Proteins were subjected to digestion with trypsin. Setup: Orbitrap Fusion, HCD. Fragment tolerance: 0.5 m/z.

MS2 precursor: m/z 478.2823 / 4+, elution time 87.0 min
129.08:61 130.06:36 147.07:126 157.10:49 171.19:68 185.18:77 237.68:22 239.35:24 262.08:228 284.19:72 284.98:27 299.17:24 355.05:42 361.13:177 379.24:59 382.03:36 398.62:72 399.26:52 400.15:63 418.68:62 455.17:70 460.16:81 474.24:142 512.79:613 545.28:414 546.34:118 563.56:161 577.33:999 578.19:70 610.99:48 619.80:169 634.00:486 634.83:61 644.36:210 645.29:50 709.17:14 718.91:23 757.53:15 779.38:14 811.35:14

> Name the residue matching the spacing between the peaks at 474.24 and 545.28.
The difference is 71.04, which corresponds to alanine (A), residue mass 71.04.

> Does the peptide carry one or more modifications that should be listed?
None to report.

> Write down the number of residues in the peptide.
Length: 16 residues.

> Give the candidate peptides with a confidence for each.
RREQLLLDELVALVDK (secure)

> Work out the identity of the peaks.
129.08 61 unassigned
130.06 36 unassigned
147.07 126 y1
157.10 49 b2++
171.19 68 unassigned
185.18 77 unassigned
237.68 22 y4++
239.35 24 unassigned
262.08 228 y2
284.19 72 unassigned
284.98 27 unassigned
299.17 24 unassigned
355.05 42 unassigned
361.13 177 y3
379.24 59 unassigned
382.03 36 unassigned
398.62 72 unassigned
399.26 52 unassigned
400.15 63 unassigned
418.68 62 unassigned
455.17 70 unassigned
460.16 81 unassigned
474.24 142 y4
512.79 613 b8++
545.28 414 y5
546.34 118 y5 isotope
563.56 161 unassigned
577.33 999 b9++
578.19 70 unassigned
610.99 48 unassigned
619.80 169 unassigned
634.00 486 b10++
634.83 61 unassigned
644.36 210 y6
645.29 50 y6 isotope
709.17 14 unassigned
718.91 23 b12++
757.53 15 y7
779.38 14 unassigned
811.35 14 unassigned

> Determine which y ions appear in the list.
y1, y2, y3, y4, y5, y6 and y7.

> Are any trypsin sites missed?
Count: 2. Location: after R1 and R2.

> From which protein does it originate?
EH domain-binding protein 1 (Ehbp1, Q69ZW3), residues 1173 to 1188.